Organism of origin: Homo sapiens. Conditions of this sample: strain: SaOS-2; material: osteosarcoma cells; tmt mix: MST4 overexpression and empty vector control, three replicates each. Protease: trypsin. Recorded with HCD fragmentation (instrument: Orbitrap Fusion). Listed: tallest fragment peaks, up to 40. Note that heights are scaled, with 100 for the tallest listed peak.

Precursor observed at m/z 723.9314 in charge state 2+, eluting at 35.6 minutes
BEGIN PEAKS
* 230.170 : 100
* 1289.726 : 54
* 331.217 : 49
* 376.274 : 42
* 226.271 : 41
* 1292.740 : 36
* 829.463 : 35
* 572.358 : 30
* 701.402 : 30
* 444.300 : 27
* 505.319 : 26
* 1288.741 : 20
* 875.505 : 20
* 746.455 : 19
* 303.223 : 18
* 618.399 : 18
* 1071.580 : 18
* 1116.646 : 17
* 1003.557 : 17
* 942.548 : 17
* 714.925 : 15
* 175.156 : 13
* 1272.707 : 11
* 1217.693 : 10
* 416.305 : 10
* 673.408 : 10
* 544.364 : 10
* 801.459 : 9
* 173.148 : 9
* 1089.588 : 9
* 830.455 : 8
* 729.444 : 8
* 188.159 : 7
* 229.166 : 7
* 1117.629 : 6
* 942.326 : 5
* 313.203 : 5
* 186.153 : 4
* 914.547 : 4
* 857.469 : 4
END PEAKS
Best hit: [+229.1629]-TLQEQLEK[+229.1629] (99%)
Calculated mass: 1445.8495 Da
Precursor error: -0.9 ppm
Share of listed intensity explained: 68%
Backbone bonds with an ion: 7 of 7
From protein: Pinin (PNN, Q9H307)
Location: 7-14
Organism: Homo sapiens
Observed mass: 1445.848 Da
Order taken from the database: none
Explained peaks: 230.170 is intact tag | 303.223 is a1 | 331.217 is b1 | 376.274 is y1 | 416.305 is a2 | 444.300 is b2 | 505.319 is y2 | 544.364 is a3 | 572.358 is b3 | 618.399 is y3 | 673.408 is a4 | 701.402 is b4 | 714.925 is p-H2O^2+ | 746.455 is y4 | 801.459 is a5 | 829.463 is b5 | 875.505 is y5 | 914.547 is a6 | 942.548 is b6 | 1003.557 is y6 | 1071.580 is b7 | 1116.646 is y7